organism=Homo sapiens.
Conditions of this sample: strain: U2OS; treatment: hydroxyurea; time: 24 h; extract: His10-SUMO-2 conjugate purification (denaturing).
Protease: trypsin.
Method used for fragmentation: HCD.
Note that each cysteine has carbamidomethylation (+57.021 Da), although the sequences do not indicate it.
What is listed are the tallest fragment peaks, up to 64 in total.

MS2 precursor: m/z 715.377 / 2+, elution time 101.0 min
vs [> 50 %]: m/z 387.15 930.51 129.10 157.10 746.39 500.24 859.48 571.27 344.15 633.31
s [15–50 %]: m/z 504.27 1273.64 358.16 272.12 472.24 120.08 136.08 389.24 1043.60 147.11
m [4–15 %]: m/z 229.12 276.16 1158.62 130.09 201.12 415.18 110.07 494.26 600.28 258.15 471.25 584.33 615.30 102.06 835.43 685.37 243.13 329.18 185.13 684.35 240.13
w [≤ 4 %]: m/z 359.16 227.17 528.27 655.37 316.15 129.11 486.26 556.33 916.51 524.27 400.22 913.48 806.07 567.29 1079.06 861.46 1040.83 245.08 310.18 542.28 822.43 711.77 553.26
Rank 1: [+43.0058]-LDDLALLEDLEK (0.99)
Modifications: carbamylation on the N-terminus; Formula: C62H104N14O24; Calculated mass: 1428.7348 Da; Bond coverage: 11 of 11; Species: Homo sapiens
Peak annotations: imm(E) 102.06, a1 129.10, y1-NH3 130.09, y1 147.11, b1 157.10, internal LA 185.13, internal DL-CO 201.12, internal LL 227.17, internal DL 229.12, internal LE 243.13, internal ED 245.08, y2-H2O 258.15, b2 272.12, y2 276.16, internal DDL 344.15, internal LED 358.16, a3 359.16, b3 387.15, y3 389.24, internal DDLA 415.18, internal LLED 471.25, a4 472.24, y4-H2O 486.26, b4 500.24, y4 504.27, b5-H2O 553.26, b5 571.27, y5-H2O 615.30, y5 633.31, b6 684.35, y6 746.39, y7 859.48, y8 930.51, y9 1043.60, y10 1158.62, y11 1273.64